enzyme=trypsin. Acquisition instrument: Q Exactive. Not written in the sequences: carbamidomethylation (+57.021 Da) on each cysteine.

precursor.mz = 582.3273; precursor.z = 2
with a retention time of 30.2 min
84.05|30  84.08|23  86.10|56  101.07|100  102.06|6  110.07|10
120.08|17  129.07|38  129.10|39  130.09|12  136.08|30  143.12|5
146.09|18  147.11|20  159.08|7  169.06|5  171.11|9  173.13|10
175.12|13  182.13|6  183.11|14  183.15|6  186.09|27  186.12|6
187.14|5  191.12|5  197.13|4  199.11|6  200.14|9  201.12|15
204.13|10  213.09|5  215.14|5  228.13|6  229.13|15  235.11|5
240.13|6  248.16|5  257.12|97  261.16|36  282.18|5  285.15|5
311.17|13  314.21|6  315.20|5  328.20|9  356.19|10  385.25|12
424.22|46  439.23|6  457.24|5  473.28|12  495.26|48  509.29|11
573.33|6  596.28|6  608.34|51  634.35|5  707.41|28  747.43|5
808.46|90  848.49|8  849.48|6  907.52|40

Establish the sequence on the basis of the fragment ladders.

Precursor neutral mass is 1162.640 Da (m/z 582.3273, charge state 2+).

y ions read from the C-terminal end; the starting point is water plus a proton (19.018):
y1 147.11: +128.09 = K
y2 204.13: +57.02 = G
y3 261.16: +57.03 = G
y4 424.22: +163.06 = Y
y5 495.26: +71.04 = A
y6 608.34: +113.08 = L/I
y7 707.41: +99.07 = V
y8 808.46: +101.05 = T
y9 907.52: +99.06 = V
Between the last y ion and the whole peptide (MH+): 256.13 = a mass that would fit Q + Q

b ladder, starting at 1.007 for a proton, read from the N-terminus:
b(n) 129.07: +128.06 = possibly Q, or A + G (order not shown)
b(n) 257.12: +128.05 = Q
b(n) 356.19: +99.07 = V
b(n) 457.24: +101.05 = T

Reading, N- to C-terminus: {128.06}QVTVLAYGGK (unresolved stretches are given as masses). Read L as L or I.

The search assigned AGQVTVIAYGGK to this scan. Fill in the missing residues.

The gap of 128.06 is AG, calculated 128.059.
Its calculated mass is 1162.635 Da, and the precursor gives 1162.640.

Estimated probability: 0.99
Fragment ions: 84.05 (imm. Q-NH3); 84.08 (imm. K-NH3); 86.10 (imm. L/I); 101.07 (a(2)); 129.07 (b(2)); 129.10 (y(1)-H2O); 130.09 (y(1)-NH3); 136.08 (imm. Y); 147.11 (y(1)); 173.13 (internal VT-CO); 183.11 (internal VT-H2O); 186.09 (internal GQ); 186.12 (y(2)-H2O); 200.14 (internal QV-CO); 201.12 (internal VT); 204.13 (y(2)); 228.13 (internal QV); 229.13 (a(3)); 235.11 (internal AY); 257.12 (b(3)); 261.16 (y(3)); 285.15 (internal GQV); 314.21 (internal TVI); 328.20 (a(4)); 356.19 (b(4)); 385.25 (internal TVIA); 424.22 (y(4)); 439.23 (b(5)-H2O); 457.24 (b(5)); 495.26 (y(5)); 509.29 (y(10)-H2O²⁺); 573.33 (parent-H2O²⁺); 608.34 (y(6)); 707.41 (y(7)); 808.46 (y(8)); 907.52 (y(9))